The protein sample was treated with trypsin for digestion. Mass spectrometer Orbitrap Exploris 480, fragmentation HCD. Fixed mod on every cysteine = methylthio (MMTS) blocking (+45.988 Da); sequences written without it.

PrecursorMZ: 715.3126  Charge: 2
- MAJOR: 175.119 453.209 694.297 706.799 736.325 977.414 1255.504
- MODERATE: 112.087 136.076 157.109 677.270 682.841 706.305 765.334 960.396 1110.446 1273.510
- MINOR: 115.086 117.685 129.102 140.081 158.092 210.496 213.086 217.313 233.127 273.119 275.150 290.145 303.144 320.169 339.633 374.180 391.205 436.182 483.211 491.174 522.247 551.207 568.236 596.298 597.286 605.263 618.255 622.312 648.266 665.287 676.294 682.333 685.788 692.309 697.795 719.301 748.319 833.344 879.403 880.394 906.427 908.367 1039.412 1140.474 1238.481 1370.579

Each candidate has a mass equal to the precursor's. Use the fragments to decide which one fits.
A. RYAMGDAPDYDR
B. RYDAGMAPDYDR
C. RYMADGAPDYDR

A, that is, RYAMGDAPDYDR. Matches (b and y ions) = 18 for A, 14 for B and 16 for C.

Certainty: 99%
Annotation: 112.087 = immonium R-NH3; 136.076 = immonium Y; 157.109 = y1-H2O; 158.092 = y1-NH3; 175.119 = y1; 213.086 = internal PD; 273.119 = y2-NH3; 290.145 = y2; 303.144 = b2-NH3; 320.169 = b2; 374.180 = b3-NH3; 391.205 = b3; 436.182 = y3-NH3; 453.209 = y3; 491.174 = internal PDYD; 522.247 = b4; 551.207 = y4-NH3; 568.236 = y4; 648.266 = y5-NH3; 665.287 = y5; 677.270 = b6-NH3; 694.297 = b6; 706.305 = p-H2O²⁺; 706.799 = p-NH3²⁺; 719.301 = y6-NH3; 736.325 = y6; 765.334 = b7; 833.344 = y7-H2O; 908.367 = y8; 960.396 = b9-NH3; 977.414 = b9; 1039.412 = y9; 1110.446 = y10; 1140.474 = b10; 1238.481 = b11-NH3; 1255.504 = b11; 1273.510 = y11